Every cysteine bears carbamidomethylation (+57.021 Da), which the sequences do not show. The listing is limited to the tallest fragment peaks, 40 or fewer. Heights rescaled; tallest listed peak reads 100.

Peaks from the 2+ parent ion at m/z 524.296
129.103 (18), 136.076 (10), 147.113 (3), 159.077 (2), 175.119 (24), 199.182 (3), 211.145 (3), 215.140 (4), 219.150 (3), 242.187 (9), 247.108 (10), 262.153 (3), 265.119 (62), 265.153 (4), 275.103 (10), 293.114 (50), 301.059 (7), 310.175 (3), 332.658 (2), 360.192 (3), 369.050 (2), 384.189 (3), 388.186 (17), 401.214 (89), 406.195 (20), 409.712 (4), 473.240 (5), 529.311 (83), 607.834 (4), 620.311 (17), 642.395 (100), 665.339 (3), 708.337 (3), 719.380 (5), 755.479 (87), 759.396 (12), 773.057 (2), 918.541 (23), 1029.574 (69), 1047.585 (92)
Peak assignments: 175.12: y1+, 401.21: y3+, 529.31: y4+, 642.40: y5+, 755.48: y6+, 918.54: y7+, 293.11: b2+, 406.20: b3+, 384.19: y3-NH3+, 275.10: b2-H2O+, 388.19: b3-H2O+, 265.12: a2+, 1047.59: precursor+, 242.19: int LK, 136.08: immonium Y
Assignment: EYLLKPER 99%
Modifications: none; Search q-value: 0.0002; From protein: Helicase SKI2W (LOC113499093, A0A7E5W3N4); Species: Trichoplusia ni; Neutral mass: 1046.577 Da

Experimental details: Species listed for the study: Spodoptera frugiperda and Trichoplusia ni. Recorded for this sample: strain: High Five; material: cells; extract: tryptic peptides, high pH reversed-phase prefractionated; method: MaxQuant Andromeda peak list, HCD FTMS. Protein cleavage by trypsin. Fragment m/z values are singly charged equivalents where a charge could be assigned, and as recorded otherwise.